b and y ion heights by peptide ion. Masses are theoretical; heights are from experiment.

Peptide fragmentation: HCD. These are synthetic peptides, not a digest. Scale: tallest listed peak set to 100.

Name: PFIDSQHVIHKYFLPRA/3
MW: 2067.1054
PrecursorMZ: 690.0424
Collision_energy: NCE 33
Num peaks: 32
245.128 90 b2
343.209 21 y3
358.213 9 b3
413.198 17 b7++
447.763 6 y7++
456.293 13 y4
462.732 8 b8++
473.239 13 b4
516.293 14 y8++
572.835 5 y9++
587.804 3 b10++
603.361 30 y5
622.369 5 y10++
651.851 9 b11++
688.330 3 b6
690.899 27 y11++
733.383 3 b12++
754.928 3 y12++
766.425 67 y6
798.444 42 y13++
825.389 12 b7
855.957 82 y14++
894.520 38 y7
912.499 100 y15++
924.457 10 b8
986.034 58 y16++
1031.578 45 y8
1037.542 11 b9
1144.663 42 y9
1174.600 3 b10
1243.731 14 y10
1380.790 4 y11

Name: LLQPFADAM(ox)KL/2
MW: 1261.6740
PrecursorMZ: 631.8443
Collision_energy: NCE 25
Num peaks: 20
132.102 1 y1
227.175 17 b2
260.197 3 y2
355.234 27 b3
406.205 2 y7++
407.232 2 y3
454.731 6 y8++
478.269 5 y4
518.760 11 y9++
575.302 1 y10++
593.296 5 y5
599.355 1 b5
664.333 5 y6
670.392 1 b6
785.419 1 b7
811.402 3 y7
908.455 100 y8
1003.492 1 b9
1036.513 7 y9
1149.597 1 y10

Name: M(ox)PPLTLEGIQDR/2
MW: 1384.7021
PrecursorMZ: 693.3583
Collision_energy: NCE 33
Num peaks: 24
175.119 28 y1
245.095 17 b2
290.146 4 y2
342.148 10 b3
415.722 1 y7++
418.204 10 y3
455.232 9 b4
466.246 1 y8++
522.788 1 y9++
531.289 4 y4
556.280 3 b5
571.314 26 y10++
588.310 48 y5
619.841 75 y11++
669.364 2 b6
717.353 36 y6
798.407 1 b7
830.437 34 y7
855.428 1 b8
931.484 70 y8
968.512 1 b9
1044.568 27 y9
1141.621 100 y10
1238.674 10 y11

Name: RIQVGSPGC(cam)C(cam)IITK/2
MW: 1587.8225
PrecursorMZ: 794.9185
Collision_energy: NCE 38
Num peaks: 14
147.113 64 y1
248.160 63 y2
361.245 13 y3
398.251 16 b3
497.319 15 b4
518.252 14 y9++
554.341 13 b5
641.373 100 b6
794.390 82 y6
795.447 72 b8
948.464 22 y8
955.478 33 b9
1115.508 72 b10
1228.593 40 b11

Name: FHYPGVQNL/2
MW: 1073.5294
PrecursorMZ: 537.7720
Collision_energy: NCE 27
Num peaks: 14
132.102 21 y1
246.145 55 y2
285.135 27 b2
351.174 10 b6++
374.203 10 y3
415.203 21 b7++
448.198 63 b3
472.225 17 b8++
602.272 36 b5
627.346 12 y6
701.341 100 b6
790.409 5 y7
829.399 80 b7
943.442 28 b8